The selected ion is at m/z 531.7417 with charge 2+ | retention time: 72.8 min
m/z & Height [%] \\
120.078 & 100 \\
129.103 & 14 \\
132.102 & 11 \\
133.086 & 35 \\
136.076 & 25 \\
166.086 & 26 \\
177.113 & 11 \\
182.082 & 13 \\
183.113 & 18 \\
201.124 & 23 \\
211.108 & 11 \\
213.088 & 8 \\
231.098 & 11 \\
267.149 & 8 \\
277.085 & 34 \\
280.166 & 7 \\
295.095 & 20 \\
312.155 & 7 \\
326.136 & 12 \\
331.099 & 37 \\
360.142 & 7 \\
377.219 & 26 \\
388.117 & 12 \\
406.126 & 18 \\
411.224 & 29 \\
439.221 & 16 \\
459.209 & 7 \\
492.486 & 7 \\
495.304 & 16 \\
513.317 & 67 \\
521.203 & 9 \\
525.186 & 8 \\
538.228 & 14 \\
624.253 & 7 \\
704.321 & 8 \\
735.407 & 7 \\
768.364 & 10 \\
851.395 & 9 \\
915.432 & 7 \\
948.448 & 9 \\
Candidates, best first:
* (pyro)-QVDIVTEEM(ox) [firm, 99%]
Mass error: +9.5 ppm
Share of listed intensity explained: 29%
Bond coverage: 5 of 8
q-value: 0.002
Source protein: AP-3 complex subunit delta-1 (AP3D1, O14617)
Residues: 773-781
Peak annotations: a2 183.113; b2 211.108; y2-CH4SO 231.098; y2-H2O 277.085; y2 295.095; b3 326.136; y3-CH4SO 360.142; y3-H2O 406.126; a4 411.224; b4 439.221; int. VTEE 459.209; y4 525.186; y5 624.253; b7 768.364

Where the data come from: The biological source of the sample is Homo sapiens. Experimental condition: strain: C1R.B*35:01; material: B-lymphoblastoid cells; genotype: transfected with HLA-B*35:01; treatment: uninfected; extract: HLA class I peptides immunopurified with W6/32 antibody; fraction: pool 2. These peptides were analyzed without prior protease digestion. Data acquired on Q Exactive.